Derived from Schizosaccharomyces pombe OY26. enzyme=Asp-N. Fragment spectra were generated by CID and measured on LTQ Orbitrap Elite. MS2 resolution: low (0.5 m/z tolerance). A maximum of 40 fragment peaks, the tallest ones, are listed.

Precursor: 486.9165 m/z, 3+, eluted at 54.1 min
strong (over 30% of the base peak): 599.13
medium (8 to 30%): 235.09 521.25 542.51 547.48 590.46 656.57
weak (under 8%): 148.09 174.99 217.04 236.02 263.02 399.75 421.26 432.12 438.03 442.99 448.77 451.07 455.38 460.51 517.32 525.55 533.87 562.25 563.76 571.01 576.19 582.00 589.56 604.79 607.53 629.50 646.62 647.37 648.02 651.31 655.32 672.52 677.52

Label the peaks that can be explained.
542.51 y9^2, 448.77 y11^3, 263.02 b2, 571.01 b9^2, 656.57 b11^2, 235.09 a2, 599.13 y10^2 or b10^2

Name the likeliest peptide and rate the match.
DFLELRKTHGNE 99%

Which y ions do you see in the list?
y9 and y11.

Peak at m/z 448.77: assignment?
m/z 448.77: y11^3, the last 11 residues (FLELRKTHGNE), charge 3+.